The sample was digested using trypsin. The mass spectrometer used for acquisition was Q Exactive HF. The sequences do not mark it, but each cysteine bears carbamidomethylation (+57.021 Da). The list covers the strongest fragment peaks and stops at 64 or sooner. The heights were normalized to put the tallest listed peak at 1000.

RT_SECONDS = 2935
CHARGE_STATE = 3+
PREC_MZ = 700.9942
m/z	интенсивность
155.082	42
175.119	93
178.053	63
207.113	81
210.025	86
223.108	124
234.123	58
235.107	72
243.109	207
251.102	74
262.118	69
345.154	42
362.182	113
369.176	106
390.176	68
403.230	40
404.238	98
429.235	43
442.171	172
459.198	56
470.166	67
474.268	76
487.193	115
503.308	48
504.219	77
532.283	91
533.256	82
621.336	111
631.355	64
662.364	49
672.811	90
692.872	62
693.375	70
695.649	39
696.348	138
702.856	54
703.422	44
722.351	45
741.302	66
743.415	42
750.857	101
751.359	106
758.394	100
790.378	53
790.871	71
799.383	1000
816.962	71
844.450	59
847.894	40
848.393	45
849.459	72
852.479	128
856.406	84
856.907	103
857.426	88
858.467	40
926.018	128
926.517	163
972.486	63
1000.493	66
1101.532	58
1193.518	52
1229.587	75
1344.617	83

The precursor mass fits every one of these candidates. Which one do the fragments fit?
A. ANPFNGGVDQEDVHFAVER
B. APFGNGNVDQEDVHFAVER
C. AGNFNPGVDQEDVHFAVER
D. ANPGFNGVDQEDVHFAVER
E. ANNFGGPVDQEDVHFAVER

AGNFNPGVDQEDVHFAVER (C). Compare the matched b and y ions: 13 for A, 12 for B, 18 for C, 13 for D and 14 for E.

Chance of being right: 99%
Peak assignments:
mz,ion
155.082,int(PG)
175.119,y1
234.123,int(NF-CO)
243.109,b3
262.118,int(NF)
362.182,a4
369.176,int(PGVD)
390.176,b4
403.230,y3
429.235,y7^2+
474.268,y4
487.193,b5-NH3
504.219,b5
621.336,y5
672.811,y11^2+
722.351,y12^2+
750.857,y13^2+
751.359,y13^2+ iso1
758.394,y6
790.378,y14-H2O^2+
790.871,y14-NH3^2+
799.383,y14^2+
847.894,y15-NH3^2+
848.393,y15-NH3^2+ iso1
856.406,y15^2+
856.907,y15^2+ iso1
972.486,y8
1101.532,y9
1229.587,y10
1344.617,y11